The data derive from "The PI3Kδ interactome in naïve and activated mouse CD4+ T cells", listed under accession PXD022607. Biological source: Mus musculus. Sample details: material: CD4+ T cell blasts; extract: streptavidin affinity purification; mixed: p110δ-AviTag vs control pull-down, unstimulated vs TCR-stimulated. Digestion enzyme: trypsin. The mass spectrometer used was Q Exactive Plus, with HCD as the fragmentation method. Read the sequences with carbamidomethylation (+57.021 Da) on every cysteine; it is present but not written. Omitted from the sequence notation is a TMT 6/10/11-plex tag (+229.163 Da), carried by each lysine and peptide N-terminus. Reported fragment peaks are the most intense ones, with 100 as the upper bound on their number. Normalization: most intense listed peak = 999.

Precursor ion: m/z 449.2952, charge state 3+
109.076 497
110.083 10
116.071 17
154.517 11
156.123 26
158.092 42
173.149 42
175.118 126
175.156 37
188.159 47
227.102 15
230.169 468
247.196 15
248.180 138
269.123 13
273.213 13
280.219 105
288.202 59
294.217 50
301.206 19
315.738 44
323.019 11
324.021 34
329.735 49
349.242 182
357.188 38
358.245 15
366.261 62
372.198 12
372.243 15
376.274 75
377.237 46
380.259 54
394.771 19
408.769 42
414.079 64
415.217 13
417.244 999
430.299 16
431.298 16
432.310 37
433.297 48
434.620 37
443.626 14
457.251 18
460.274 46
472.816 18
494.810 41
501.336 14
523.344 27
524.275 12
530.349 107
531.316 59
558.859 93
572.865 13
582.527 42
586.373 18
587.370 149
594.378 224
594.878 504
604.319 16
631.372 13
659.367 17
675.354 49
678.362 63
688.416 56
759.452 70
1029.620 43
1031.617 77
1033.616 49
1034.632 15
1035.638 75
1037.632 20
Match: KATGPGK
Confidence in the match: fairly confident
Modifications: only the fixed ones
Molecular formula: C52[13C]12H111N12[15N]3O15
Calculated mass: 1344.8698 Da
Precursor error: -4.5 ppm
Matched intensity: 21%
Cleavages seen: 6 of 6
Neutral mass: 1344.864 Da
Assigned peaks: y1 at 376.274; y2 at 433.297; y3 at 530.349; y4 at 587.370; y5 at 688.416; y6 at 759.452; b1^2 at 294.217; b2^2 at 329.735; b3^2 at 380.259; b4^2 at 408.769; tag ion at 230.169